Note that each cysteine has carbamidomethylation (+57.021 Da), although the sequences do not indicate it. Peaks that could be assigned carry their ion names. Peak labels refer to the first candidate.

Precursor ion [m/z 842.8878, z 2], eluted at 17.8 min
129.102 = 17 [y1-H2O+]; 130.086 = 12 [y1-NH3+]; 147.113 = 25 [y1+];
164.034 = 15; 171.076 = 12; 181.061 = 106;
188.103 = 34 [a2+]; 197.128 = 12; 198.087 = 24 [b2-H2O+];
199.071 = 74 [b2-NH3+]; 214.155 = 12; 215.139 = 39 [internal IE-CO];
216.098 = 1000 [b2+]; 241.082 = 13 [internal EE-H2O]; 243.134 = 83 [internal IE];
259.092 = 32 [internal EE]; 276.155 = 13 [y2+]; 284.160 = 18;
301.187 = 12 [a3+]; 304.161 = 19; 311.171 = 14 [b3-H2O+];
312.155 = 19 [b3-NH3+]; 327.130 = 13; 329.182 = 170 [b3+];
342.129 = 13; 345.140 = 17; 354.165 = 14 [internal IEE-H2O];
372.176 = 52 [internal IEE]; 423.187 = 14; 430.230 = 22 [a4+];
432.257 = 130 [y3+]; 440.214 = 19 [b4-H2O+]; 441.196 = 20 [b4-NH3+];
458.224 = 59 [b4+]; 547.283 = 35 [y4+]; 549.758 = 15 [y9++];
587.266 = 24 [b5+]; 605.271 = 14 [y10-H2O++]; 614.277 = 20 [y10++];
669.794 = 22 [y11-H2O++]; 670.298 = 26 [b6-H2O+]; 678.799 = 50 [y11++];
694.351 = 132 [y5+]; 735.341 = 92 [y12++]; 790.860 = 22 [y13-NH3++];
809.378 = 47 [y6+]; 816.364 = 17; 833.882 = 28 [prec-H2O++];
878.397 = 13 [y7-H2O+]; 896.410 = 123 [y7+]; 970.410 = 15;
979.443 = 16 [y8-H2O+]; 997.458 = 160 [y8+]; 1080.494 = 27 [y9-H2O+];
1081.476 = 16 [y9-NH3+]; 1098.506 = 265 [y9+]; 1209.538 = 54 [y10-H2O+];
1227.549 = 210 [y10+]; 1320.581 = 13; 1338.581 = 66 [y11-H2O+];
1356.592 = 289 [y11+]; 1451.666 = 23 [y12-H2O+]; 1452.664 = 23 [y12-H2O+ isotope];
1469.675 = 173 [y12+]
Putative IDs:
1. SQIEETTSDFDREK (high)
Molecular formula: C69H109N19O30 | Bond coverage: 12 of 13 | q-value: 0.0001 | Species: Acetivibrio thermocellus | Measured neutral mass: 1683.761 Da | Order not fixed by the main ion series: S1-Q2

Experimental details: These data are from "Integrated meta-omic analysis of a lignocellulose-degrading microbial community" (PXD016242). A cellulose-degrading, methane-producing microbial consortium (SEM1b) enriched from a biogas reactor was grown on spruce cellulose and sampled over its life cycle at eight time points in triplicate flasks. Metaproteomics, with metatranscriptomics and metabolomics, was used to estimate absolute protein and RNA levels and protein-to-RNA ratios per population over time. Recorded for this sample: organism: SEM1b microbial consortium (Ruminiclostridium thermocellum, Coprothermobacter proteolyticus, Methanothermobacter thermautotrophicus and others); material: cells from culture; medium: spruce cellulose medium; time: 23 h. The protease here was trypsin. These are HCD spectra acquired on Q Exactive.